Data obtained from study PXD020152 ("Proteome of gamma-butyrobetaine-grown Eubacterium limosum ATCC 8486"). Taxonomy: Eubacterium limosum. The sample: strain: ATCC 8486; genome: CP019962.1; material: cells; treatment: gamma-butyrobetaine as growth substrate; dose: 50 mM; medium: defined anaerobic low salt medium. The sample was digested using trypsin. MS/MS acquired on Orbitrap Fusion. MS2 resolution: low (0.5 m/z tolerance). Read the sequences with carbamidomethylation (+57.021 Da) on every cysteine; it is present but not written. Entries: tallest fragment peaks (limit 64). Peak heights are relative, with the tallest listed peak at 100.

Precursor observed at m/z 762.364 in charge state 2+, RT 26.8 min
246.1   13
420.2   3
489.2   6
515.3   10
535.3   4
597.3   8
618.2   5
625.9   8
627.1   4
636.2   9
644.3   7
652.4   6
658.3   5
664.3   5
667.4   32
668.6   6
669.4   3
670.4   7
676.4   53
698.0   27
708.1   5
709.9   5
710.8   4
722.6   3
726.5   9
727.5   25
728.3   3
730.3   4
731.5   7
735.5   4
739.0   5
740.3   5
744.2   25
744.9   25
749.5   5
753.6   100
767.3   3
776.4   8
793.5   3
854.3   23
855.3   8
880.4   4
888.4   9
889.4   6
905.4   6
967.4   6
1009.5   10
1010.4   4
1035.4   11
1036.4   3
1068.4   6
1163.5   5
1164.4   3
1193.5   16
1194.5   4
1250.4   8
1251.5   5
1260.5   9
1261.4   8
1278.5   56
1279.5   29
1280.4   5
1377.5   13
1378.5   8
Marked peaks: {"246.1": "y2", "489.2": "y5", "636.2": "y6", "767.3": "y7", "880.4": "y8", "1009.5": "y9", "698.0": "y12++", "515.3": "b4", "644.3": "b5", "888.4": "b7", "1035.4": "b8", "1163.5": "b10", "1278.5": "b11", "1377.5": "b12", "618.2": "y6-H2O", "740.3": "b6-NH3", "1260.5": "b11-H2O", "753.6": "precursor-H2O++", "889.4": "b7 13C", "1010.4": "y9 13C", "1036.4": "b8 13C", "1164.4": "b10 13C", "1261.4": "b11-H2O 13C", "1279.5": "b11 13C", "1378.5": "b12 13C"}
Matches:
- ERNDEIMFGADVK	confident
Mods: none | Molecular formula: C64H102N18O23S | Matched intensity: 49% | Backbone bonds with an ion: 9 of 12 | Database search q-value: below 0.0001 | Residues whose order the peaks leave open: R2-D4, G9-A10